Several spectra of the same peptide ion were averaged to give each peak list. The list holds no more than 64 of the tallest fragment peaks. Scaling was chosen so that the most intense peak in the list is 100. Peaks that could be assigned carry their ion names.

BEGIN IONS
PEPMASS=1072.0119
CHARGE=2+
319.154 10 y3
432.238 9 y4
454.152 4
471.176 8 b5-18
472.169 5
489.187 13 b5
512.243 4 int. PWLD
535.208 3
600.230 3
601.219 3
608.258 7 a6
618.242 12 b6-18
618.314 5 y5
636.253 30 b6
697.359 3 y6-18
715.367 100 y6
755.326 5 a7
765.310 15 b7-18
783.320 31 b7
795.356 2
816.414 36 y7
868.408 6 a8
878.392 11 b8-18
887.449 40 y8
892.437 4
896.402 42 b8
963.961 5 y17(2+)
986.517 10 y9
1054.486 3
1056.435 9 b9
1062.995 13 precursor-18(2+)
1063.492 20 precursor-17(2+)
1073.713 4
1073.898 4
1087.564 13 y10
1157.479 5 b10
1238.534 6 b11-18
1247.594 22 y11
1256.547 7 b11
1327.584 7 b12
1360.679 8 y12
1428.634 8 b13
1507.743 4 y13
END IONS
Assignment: TN[+0.9840]GSQFFIC[+57.0215]TVATPWLDGK (confidence 95%)
Modifications: deamidation on N2 and carbamidomethylation on C9; Chemical formula: C97H143N23O30S; Share of listed intensity explained: 94%; Cleavages seen: 13 of 18; Source protein: Peptidyl-prolyl cis-trans isomerase (CYP, P21569); Protein positions: 114-132; Species: Zea mays

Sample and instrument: The sample analysed here came from Zea mays. The peptide ions were fragmented by CID.